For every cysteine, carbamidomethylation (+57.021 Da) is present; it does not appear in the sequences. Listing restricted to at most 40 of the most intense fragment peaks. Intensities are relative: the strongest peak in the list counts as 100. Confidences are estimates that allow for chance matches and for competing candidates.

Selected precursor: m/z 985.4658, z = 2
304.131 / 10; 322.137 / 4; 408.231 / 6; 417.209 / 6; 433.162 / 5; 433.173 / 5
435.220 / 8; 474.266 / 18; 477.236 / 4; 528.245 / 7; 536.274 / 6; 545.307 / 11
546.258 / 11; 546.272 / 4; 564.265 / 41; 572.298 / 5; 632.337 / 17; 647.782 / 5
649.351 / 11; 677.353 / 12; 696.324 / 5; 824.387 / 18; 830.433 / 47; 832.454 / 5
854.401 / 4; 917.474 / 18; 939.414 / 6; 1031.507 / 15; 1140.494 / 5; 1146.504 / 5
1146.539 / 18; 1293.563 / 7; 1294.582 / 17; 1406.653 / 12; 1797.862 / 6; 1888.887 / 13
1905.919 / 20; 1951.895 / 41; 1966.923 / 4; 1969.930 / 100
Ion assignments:
- 474.27: y4
- 545.31: y5
- 632.34: y6
- 830.43: y8
- 917.47: y9
- 1031.51: y10
- 1146.54: y11
- 1293.56: y12
- 1406.65: y13
- 322.14: b3
- 435.22: b4
- 564.27: b5
- 677.35: b6
- 824.39: b7
- 939.41: b8
- 1140.49: b10
- 304.13: b3-H2O
- 417.21: b4-H2O
- 546.26: b5-H2O
- 536.27: a5
- 649.35: a6
- 477.24: int SFLE
Sequence: SSFLEIM(ox)DNSPTSAGLER
Confidence in the match: very high, 99%
Elemental formula: C82H132N22O32S
Calculated mass: 1968.9099 Da
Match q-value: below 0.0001
Observed mass: 1968.917 Da
Stretches of unproven order: S1-F3, P11-T12, G15-R18

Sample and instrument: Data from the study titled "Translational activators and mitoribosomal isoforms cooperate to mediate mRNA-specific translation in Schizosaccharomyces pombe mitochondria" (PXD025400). The sample is from Schizosaccharomyces pombe 927. Sample conditions: material: mitochondria; extract: anti-cMyc immunoprecipitate. For digestion, trypsin was used. Spectra were acquired on timsTOF Pro.